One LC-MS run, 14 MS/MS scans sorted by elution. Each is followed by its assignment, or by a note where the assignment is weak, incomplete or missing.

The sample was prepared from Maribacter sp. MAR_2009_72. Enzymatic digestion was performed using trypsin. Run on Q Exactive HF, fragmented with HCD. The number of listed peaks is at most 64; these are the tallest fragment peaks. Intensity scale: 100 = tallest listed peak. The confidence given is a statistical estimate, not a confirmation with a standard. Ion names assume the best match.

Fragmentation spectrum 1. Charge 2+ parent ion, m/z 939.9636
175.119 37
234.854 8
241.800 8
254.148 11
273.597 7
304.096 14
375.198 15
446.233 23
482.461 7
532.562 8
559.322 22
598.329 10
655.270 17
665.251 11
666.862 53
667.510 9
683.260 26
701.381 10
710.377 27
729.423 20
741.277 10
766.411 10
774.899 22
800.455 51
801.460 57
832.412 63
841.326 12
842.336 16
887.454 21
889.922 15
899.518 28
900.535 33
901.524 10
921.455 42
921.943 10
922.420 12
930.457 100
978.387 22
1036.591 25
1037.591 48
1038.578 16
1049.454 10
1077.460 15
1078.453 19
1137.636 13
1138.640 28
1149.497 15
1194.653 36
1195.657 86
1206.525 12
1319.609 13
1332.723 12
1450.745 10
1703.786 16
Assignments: 175.119: y1 +R, 375.198: y3 +AE, 446.233: y4 +A, 559.322: y5 +I, 729.423: y7 +GI, 800.455: y8 +A, 899.518: y9 +V, 1036.591: y10 +H, 1137.636: y11 +T, 1194.653: y12 +G, 683.260: b6, 841.326: b8 +GT, 978.387: b9 +H, 1077.460: b10 +V, 665.251: b6-H2O, 655.270: a6, 1049.454: a10, 930.457: precursor-NH3(2+), 801.460: y8 13C, 842.336: b8 13C, 1037.591: y10 13C, 1138.640: y11 13C, 1195.657: y12 13C
Proposed sequence: VDDESHGTHVAGIIAAER with an M+2 precursor
Match confidence: secure, 99%
Neutral mass: 1877.913 Da (M+2 peak)

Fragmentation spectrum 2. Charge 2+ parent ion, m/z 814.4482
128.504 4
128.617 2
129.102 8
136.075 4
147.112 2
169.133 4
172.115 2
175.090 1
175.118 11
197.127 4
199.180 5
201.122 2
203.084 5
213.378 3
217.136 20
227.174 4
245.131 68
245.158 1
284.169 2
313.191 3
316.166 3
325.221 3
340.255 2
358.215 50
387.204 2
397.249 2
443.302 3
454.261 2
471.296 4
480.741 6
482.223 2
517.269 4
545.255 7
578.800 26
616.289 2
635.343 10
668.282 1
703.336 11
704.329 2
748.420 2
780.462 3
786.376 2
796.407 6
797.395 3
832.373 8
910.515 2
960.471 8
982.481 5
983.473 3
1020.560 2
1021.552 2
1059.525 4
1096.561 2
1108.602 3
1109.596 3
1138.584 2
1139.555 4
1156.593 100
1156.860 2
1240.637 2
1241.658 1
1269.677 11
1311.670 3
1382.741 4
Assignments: 175.118: y1 +R, 517.269: y4 +NID, 703.336: y6 +GE, 832.373: y7 +E, 960.471: y8 +K, 480.741: y8(2+), 1059.525: y9 +V, 1156.593: y10 +P, 578.800: y10(2+), 1269.677: y11 +I, 635.343: y11(2+), 1382.741: y12 +I, 748.420: y13(2+) +L, 245.131: b2 +ML, 358.215: b3 +I, 471.296: b4 +I, 1138.584: y10-H2O, 1139.555: y10-NH3, 454.261: b8-NH3(2+), 217.136: a2, 443.302: a4, 169.133: int(PV-CO), 197.127: int(PV), 199.180: int(LI-CO), 227.174: int(LI), 325.221: int(PVK), 340.255: int(LII)
Proposed sequence: MLIIPVKEGENIDR with an M+1 precursor
Match confidence: secure, 99%
Neutral mass: 1626.882 Da (M+1 peak)

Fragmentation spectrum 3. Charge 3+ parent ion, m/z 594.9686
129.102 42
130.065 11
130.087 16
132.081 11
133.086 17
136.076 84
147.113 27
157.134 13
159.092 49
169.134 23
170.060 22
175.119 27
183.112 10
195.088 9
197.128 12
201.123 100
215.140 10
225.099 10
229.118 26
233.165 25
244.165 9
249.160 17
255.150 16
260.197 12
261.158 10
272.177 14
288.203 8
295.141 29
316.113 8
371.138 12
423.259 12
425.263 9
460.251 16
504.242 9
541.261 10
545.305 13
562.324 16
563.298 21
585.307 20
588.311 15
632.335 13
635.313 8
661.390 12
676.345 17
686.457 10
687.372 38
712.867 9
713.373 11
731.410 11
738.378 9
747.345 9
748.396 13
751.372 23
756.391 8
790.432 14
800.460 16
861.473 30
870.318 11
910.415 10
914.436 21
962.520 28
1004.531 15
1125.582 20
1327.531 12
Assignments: 175.119: y1 +R, 288.203: y2 +I, 425.263: y3 +H, 562.324: y4 +H, 661.390: y5 +V, 790.432: y6 +E, 861.473: y7 +A, 962.520: y8 +T, 1125.582: y9 +Y, 563.298: y9(2+), 712.867: y12(2+) +GEI, 229.118: b2 +DL, 201.123: a2, 316.113: int(EGE), 136.076: imm Y, 713.373: y12(2+) 13C
Proposed sequence: DLEGEIYTAEVHHIR with an M+1 precursor
Match confidence: secure, 99%
Neutral mass: 1781.884 Da (M+1 peak)

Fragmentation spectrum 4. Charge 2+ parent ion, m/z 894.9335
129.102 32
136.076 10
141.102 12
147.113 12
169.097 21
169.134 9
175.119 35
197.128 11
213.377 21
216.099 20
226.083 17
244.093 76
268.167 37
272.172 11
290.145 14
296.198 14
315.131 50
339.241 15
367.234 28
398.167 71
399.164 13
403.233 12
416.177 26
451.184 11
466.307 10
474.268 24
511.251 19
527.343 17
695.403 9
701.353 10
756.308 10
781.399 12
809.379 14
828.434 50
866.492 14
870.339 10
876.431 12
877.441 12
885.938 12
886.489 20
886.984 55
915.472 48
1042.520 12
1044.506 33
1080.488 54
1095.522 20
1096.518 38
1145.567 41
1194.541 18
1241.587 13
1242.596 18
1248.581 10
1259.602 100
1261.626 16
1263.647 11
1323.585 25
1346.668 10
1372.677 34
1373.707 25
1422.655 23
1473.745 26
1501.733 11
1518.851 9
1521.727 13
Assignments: 175.119: y1 +R, 290.145: y2 +D, 403.233: y3 +I, 474.268: y4 +A, 828.434: y7 +PAW, 915.472: y8 +S, 1044.506: y9 +E, 1145.567: y10 +T, 1259.602: y11 +N, 1372.677: y12 +I, 1473.745: y13 +T, 244.093: b2 +EN, 315.131: b3 +A, 416.177: b4 +T, 1241.587: y11-H2O, 1242.596: y11-NH3, 226.083: b2-H2O, 398.167: b4-H2O, 511.251: b5-H2O, 216.099: a2, 141.102: int(PA-CO), 169.097: int(PA)
Proposed sequence: ENATINTESPAWAIDR with an M+1 precursor
Match confidence: secure, 99%
Protein: DUF4254 domain-containing protein (V1I91_03780, A0ABU7IQE2); Neutral mass: 1787.852 Da (M+1 peak)

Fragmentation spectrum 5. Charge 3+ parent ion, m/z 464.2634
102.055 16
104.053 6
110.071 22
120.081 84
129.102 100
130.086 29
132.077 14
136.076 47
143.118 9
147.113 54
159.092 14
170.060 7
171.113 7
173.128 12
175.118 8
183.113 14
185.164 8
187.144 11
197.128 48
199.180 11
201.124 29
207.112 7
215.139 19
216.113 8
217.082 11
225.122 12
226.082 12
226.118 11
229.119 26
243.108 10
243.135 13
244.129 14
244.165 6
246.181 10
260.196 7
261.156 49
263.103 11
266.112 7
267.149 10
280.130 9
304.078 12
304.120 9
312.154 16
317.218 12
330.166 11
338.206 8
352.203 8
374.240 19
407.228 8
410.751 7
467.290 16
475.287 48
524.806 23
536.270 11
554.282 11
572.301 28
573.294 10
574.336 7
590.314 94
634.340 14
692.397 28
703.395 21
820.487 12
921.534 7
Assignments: 147.113: y1 +K, 246.181: y2 +V, 317.218: y3 +A, 692.397: y6 +DLF, 820.487: y7 +K, 410.751: y7(2+), 467.290: y8(2+) +I, 524.806: y9(2+) +D, 574.336: y10(2+) +V, 243.108: b2 +NQ, 129.102: y1-H2O, 130.086: y1-NH3, 226.082: b2-NH3, 120.081: imm F
Proposed sequence: NQVDIKDLFAVK with an M+1 precursor
Match confidence: secure, 99%
Protein: Diaminopimelate decarboxylase (lysA, A0A1H4PEP9); Neutral mass: 1389.768 Da (M+1 peak)

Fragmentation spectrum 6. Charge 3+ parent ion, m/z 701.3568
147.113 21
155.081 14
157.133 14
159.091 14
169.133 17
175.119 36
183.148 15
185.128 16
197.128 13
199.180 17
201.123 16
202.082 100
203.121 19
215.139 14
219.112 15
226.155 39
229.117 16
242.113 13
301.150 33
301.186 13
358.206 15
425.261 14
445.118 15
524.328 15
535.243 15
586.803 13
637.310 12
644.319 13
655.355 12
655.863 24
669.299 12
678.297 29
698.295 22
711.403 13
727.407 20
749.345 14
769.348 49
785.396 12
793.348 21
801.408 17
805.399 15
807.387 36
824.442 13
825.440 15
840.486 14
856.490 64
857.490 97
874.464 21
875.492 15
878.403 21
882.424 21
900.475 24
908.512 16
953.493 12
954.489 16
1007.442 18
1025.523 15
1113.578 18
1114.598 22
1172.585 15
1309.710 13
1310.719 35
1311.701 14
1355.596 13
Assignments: 147.113: y1 +K, 801.408: y6, 900.475: y7 +V, 1113.578: y9 +NV, 1309.710: y11 +PV, 655.355: y11(2+), 202.082: b2 +SN, 301.150: b3 +V, 825.440: y15-H2O(2+), 1310.719: y11 13C
Proposed sequence: SNVMVDGSPVNVVYEFSKK with an M+3 precursor
Match confidence: favoured, 80%
Neutral mass: 2101.049 Da (M+3 peak)

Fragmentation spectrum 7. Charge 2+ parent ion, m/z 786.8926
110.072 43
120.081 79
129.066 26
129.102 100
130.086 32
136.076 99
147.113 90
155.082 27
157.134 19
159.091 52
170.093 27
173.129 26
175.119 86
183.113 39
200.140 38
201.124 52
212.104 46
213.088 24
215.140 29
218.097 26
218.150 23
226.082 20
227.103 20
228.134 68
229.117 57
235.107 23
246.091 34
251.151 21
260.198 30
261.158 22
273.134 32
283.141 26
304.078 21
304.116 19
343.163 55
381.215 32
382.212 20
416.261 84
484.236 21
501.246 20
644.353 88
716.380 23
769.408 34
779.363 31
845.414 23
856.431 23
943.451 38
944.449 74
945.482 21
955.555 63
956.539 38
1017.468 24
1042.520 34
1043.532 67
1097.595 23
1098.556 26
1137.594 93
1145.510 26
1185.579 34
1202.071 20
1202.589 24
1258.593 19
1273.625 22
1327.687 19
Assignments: 147.113: y1 +K, 218.150: y2 +A, 381.215: y3 +Y, 943.451: y8, 1042.520: y9 +V, 229.117: b2 +VE, 343.163: b3 +N, 129.102: y1-H2O, 130.086: y1-NH3, 200.140: y2-H2O, 201.124: a2, 501.246: int(NWVT), 120.081: imm F, 136.076: imm Y, 159.091: imm W, 944.449: y8 13C, 1043.532: y9 13C
Proposed sequence: VENWVTDQFAYAK with an M+2 precursor
Match confidence: probable, 90%
Neutral mass: 1571.771 Da (M+2 peak)

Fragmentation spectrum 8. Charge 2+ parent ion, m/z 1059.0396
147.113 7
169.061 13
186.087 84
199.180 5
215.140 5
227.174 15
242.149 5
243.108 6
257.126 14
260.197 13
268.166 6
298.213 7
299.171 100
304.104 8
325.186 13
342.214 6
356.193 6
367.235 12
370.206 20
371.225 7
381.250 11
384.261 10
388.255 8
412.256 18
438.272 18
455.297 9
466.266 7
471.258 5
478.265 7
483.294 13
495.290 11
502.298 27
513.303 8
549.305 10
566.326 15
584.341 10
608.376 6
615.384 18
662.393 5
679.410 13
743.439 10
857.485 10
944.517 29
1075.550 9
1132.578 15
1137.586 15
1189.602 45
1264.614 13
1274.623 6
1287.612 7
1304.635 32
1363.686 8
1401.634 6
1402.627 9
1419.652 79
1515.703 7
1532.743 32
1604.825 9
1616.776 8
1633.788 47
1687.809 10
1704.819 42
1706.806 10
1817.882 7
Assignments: 147.113: y1 +K, 260.197: y2 +L, 388.255: y3 +Q, 502.298: y4 +N, 615.384: y5 +L, 743.439: y6 +Q, 857.485: y7 +N, 944.517: y8 +S, 1075.550: y9 +M, 1132.578: y10 +G, 1189.602: y11 +G, 1304.635: y12 +D, 1419.652: y13 +D, 1532.743: y14 +I, 1633.788: y15 +T, 1704.819: y16 +A, 186.087: b2 +GQ, 299.171: b3 +L, 412.256: b4 +L, 483.294: b5 +A, 584.341: b6 +T, 371.225: y3-NH3, 1287.612: y12-NH3, 1401.634: y13-H2O, 1402.627: y13-NH3, 1515.703: y14-NH3, 1687.809: y16-NH3, 169.061: b2-NH3, 466.266: b5-NH3, 566.326: b6-H2O, 679.410: b7-H2O, 384.261: a4, 455.297: a5, 199.180: int(LL-CO), 215.140: int(TI), 227.174: int(LL), 242.149: int(QL), 243.108: int(NQ), 298.213: int(LLA), 356.193: int(NQL)
Proposed sequence: GQLLATIDDGGMSNQLNQLK with an M+1 precursor
Match confidence: secure, 99%
Neutral mass: 2116.065 Da (M+1 peak)

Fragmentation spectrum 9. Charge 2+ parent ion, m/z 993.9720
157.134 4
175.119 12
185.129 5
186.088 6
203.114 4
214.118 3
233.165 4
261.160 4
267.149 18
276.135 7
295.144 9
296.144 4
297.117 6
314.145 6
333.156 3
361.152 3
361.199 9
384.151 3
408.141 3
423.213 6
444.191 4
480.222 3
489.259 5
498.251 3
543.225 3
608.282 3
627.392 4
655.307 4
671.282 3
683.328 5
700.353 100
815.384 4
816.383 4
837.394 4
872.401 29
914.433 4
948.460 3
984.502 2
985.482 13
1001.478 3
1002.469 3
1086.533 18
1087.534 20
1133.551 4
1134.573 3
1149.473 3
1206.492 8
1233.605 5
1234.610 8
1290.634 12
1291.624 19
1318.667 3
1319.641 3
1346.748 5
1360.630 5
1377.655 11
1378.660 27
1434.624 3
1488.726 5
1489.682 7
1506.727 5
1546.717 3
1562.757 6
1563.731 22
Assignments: 175.119: y1 +R, 361.199: y2 +W, 489.259: y3 +Q, 700.353: y5 +PN, 815.384: y6 +D, 872.401: y7 +G, 985.482: y8 +I, 1086.533: y9 +T, 1233.605: y10 +F, 1290.634: y11 +G, 1377.655: y12 +S, 1562.757: y14 +GQ, 295.144: b2 +FF, 480.222: b4 +QG, 608.282: b5 +Q, 683.328: y5-NH3, 1360.630: y12-NH3, 837.394: y15-NH3(2+), 267.149: a2, 186.088: int(QG), 276.135: int(FQ), 314.145: int(QGQ), 333.156: int(FQG), 384.151: int(GDPN), 816.383: y6 13C, 1087.534: y9 13C, 1234.610: y10 13C, 1378.660: y12 13C
Proposed sequence: FFQGQSGFTIGDPNQWR with an M+2 precursor
Match confidence: secure, 99%
Neutral mass: 1985.929 Da (M+2 peak)

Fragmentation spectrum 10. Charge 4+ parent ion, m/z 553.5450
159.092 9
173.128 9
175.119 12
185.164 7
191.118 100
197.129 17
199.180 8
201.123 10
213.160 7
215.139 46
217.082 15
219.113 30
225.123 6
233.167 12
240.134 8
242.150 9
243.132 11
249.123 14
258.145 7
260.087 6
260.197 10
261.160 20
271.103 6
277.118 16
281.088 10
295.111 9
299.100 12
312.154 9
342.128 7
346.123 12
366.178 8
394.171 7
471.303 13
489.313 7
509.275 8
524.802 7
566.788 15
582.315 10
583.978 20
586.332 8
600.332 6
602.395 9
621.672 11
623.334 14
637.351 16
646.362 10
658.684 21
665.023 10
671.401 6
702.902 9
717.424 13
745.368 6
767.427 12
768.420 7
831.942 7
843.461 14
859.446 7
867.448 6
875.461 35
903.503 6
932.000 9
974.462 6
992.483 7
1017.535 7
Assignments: 524.802: y8(2+), 582.315: y9(2+) +D, 646.362: y10(2+) +K, 702.902: y11(2+) +L, 767.427: y12(2+) +E, 831.942: y13(2+) +E, 875.461: y14(2+) +S, 583.978: y14(3+), 932.000: y15(2+) +L, 621.672: y15(3+), 219.113: b2 +AF, 258.145: y2-NH3, 637.351: y10-H2O(2+), 843.461: y14-CH4SO(2+), 191.118: a2, 346.123: int(SEE)
Proposed sequence: AFELSEELKDIM(+15.99)RPLFQK with an M+1 precursor
Match confidence: secure, 99%
Neutral mass: 2210.151 Da (M+1 peak)

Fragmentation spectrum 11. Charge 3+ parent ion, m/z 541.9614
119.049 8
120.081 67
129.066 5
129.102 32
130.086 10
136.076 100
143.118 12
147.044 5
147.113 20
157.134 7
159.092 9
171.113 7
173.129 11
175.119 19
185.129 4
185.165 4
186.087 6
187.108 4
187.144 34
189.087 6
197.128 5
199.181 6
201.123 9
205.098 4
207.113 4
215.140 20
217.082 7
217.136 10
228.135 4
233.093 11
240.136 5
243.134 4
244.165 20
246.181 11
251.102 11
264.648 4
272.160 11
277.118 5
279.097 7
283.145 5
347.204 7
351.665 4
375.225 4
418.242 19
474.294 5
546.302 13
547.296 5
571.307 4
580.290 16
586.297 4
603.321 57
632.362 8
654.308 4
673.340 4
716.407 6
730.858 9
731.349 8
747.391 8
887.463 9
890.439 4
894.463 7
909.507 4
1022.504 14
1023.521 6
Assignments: 175.119: y1 +R, 347.204: y3 +TA, 418.242: y4 +A, 546.302: y5 +Q, 603.321: y6 +G, 716.407: y7 +I, 887.463: y9 +GN, 215.140: b2 +TL, 272.160: b3 +G, 264.648: y5-H2O(2+), 586.297: y6-NH3, 197.128: b2-H2O, 890.439: b9-NH3, 187.144: a2, 244.165: a3, 120.081: imm F
Proposed sequence: TLGIFGFGNIGQATAR with an M+1 precursor
Match confidence: secure, 99%
Neutral mass: 1622.862 Da (M+1 peak)

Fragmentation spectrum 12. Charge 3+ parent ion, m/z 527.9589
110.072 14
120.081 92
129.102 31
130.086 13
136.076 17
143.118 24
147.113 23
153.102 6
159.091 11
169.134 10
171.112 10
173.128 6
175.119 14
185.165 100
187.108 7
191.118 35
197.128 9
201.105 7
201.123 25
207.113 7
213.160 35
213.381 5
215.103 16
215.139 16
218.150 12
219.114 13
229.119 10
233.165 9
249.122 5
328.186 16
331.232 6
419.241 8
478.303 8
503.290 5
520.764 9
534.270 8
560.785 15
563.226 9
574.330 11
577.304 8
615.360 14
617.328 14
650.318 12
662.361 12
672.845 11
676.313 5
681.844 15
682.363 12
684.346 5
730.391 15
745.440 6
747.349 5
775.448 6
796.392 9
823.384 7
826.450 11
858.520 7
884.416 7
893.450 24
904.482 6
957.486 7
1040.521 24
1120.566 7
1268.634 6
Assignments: 147.113: y1 +K, 218.150: y2 +A, 331.232: y3 +L, 478.303: y4 +F, 615.360: y5 +H, 730.391: y6 +D, 893.450: y7 +Y, 1040.521: y8 +F, 520.764: y8(2+), 577.304: y9(2+) +I, 1268.634: y10 +D, 213.160: b2 +VI, 129.102: y1-H2O, 130.086: y1-NH3, 201.123: y2-NH3, 185.165: a2, 187.108: int(VD-CO), 215.103: int(VD), 229.119: int(DI), 328.186: int(IVD), 563.226: int(FYDH), 110.072: imm H, 120.081: imm F, 136.076: imm Y
Proposed sequence: VIVDIFYDHFLAK with an M+2 precursor
Match confidence: secure, 99%
Neutral mass: 1580.855 Da (M+2 peak)

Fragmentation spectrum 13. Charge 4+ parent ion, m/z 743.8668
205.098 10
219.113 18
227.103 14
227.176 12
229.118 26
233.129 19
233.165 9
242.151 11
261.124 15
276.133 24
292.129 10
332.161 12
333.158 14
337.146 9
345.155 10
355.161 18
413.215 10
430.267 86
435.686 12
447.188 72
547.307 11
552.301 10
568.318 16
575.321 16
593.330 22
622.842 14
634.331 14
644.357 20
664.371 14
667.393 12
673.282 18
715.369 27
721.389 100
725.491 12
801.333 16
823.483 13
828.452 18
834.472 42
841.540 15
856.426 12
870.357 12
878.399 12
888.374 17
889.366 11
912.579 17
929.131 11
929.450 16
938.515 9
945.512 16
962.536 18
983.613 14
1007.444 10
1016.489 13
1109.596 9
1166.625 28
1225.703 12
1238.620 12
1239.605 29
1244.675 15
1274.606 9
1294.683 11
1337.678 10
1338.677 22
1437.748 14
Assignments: 430.267: y4, 593.330: y5 +Y, 664.371: y6 +A, 721.389: y7 +G, 834.472: y8 +I, 962.536: y9 +Q, 1109.596: y10 +F, 1166.625: y11 +G, 1294.683: y12 +Q, 229.118: b2 +DL, 575.321: y5-H2O, 945.512: y9-NH3, 242.151: int(IGA), 276.133: int(FGA), 292.129: int(SFG), 332.161: int(PYA), 333.158: int(QGF), 355.161: int(PEQ), 413.215: int(GNLQ), 447.188: int(PYAD), 673.282: int(PYADPE)
Proposed sequence: DLPYADPEQSFGAGNLQGFQIGAYPSVK with an M+3 precursor
Match confidence: probable, 85%
Neutral mass: 2971.438 Da (M+3 peak)

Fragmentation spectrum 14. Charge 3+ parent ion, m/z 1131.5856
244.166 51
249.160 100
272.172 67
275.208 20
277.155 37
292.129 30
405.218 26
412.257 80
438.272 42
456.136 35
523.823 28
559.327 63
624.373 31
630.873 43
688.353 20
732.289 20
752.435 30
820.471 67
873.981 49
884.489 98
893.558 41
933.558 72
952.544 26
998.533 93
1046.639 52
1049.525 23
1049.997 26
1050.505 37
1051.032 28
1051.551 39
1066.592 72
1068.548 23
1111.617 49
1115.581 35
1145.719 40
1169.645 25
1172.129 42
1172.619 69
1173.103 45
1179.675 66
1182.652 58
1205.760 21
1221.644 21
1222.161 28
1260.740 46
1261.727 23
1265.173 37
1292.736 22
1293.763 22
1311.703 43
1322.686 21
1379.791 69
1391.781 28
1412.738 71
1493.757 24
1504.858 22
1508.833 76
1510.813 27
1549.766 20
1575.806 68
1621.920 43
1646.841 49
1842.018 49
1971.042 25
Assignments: 275.208: y2 +KK, 438.272: y3 +Y, 624.373: y5 +SV, 752.435: y6 +Q, 952.544: y8 +SI, 1066.592: y9 +N, 1179.675: y10 +I, 1379.791: y12 +SL, 1508.833: y13 +E, 1621.920: y14 +I, 1842.018: y16 +GY, 1115.581: y19(2+) +EMQ, 1172.129: y20(2+) +I, 1221.644: y21(2+) +V, 1265.173: y22(2+) +S, 1493.757: y26(2+), 277.155: b2 +LY, 405.218: b3 +Q, 884.489: y15-NH3(2+), 732.289: b6-NH3, 249.160: a2
Proposed sequence: LYQNDDLSVIEMQGYIESLINSIQSVYKK with an M+2 precursor
Match confidence: secure, 98%
Neutral mass: 3391.735 Da (M+2 peak)